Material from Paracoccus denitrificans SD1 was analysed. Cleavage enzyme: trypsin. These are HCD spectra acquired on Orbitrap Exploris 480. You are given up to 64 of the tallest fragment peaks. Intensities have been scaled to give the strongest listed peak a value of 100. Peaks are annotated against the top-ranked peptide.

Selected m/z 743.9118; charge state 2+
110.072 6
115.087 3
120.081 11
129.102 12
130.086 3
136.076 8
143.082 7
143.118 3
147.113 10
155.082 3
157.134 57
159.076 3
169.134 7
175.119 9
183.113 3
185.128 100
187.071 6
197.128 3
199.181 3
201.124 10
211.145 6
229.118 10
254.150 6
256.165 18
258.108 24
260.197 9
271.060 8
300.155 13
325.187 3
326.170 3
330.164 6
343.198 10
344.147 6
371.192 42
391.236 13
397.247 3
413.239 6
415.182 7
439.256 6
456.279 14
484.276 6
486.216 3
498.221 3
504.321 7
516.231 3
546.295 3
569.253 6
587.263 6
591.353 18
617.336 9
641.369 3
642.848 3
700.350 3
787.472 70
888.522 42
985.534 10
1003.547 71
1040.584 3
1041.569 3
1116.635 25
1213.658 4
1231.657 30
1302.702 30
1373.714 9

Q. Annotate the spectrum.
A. 115.09 (internal AA-CO) | 129.10 (y1-H2O) | 130.09 (y1-NH3) | 143.08 (internal AA) | 147.11 (y1) | 157.13 (a2) | 159.08 (internal AD-CO) | 169.13 (internal PV-CO) | 183.11 (internal SL-H2O) | 185.13 (b2) | 187.07 (internal AD) | 197.13 (internal PV) | 201.12 (internal SL) | 229.12 (internal DL) | 256.17 (b3) | 258.11 (internal AAD) | 260.20 (y2) | 300.16 (internal ADL) | 330.16 (internal LDT) | 343.20 (a4) | 344.15 (internal DLD) | 371.19 (b4) | 391.24 (y3) | 397.25 (internal PVSL) | 415.18 (internal ADLD) | 456.28 (a5) | 484.28 (b5) | 504.32 (y4) | 591.35 (y5) | 641.37 (internal PVSLML) | 642.85 (y12-H2O^2) | 700.35 (b7) | 787.47 (y7) | 888.52 (y8) | 985.53 (y9-H2O) | 1003.55 (y9) | 1116.64 (y10) | 1213.66 (y11-H2O) | 1231.66 (y11) | 1302.70 (y12)

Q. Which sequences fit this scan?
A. LAADLDTPVSLMLK
ID confidence: 99%
Other candidates: none

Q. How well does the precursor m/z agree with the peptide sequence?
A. The calculated m/z comes out at 743.9129, for an error of -1.5 ppm.

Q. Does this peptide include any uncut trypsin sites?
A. It has none.